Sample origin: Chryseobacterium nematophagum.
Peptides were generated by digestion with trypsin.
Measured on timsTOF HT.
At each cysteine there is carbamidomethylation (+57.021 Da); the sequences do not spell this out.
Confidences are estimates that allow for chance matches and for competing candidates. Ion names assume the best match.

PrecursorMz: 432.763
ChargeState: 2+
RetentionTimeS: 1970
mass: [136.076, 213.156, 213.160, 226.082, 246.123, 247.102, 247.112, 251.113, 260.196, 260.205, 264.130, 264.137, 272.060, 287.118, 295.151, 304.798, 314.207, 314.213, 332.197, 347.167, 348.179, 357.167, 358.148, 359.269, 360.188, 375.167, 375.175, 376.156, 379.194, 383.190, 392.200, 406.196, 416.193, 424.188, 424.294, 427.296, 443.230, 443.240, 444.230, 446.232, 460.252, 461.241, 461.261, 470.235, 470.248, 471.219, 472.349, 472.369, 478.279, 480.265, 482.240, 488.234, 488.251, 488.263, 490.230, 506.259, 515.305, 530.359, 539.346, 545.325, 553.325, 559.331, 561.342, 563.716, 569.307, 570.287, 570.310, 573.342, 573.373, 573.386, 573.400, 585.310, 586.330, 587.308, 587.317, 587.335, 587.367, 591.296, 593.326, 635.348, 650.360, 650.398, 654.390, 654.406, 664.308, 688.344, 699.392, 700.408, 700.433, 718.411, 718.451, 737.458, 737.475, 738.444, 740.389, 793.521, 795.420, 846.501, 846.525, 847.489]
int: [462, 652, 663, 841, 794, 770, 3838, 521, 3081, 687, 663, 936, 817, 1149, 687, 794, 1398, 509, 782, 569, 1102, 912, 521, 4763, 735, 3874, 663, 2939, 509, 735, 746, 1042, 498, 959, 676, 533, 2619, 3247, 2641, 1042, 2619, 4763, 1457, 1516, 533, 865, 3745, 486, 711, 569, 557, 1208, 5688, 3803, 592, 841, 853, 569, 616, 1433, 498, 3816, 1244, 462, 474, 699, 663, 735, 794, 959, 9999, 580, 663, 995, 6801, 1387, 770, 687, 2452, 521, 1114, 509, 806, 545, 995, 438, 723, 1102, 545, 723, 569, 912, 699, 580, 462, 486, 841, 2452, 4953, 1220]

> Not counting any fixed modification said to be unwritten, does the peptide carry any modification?
No, there is none to report.

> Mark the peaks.
y2 +LK = 260.196; y3 +V = 359.269; y4 +L = 472.349; y5 +T = 573.400; b4 = 506.259; b6 +VL = 718.411; y6-H2O = 718.451; b3-H2O = 375.167; b4-H2O = 488.251; b5-H2O = 587.317; b6-H2O = 700.408; a2 = 264.137; internal-TLV = 314.207; immonium Y = 136.076

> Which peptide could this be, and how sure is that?
QYTLVLK
Chance of being right: 98%

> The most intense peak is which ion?
That peak, m/z 573.400, is y5: the last 5 residues (TLVLK), charge 1+.

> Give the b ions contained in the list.
b4 and b6.

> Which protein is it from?
Thiol-activated cytolysin (D1632_06860, A0A3M7LD21), residues 389 to 395.

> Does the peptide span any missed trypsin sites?
None were missed.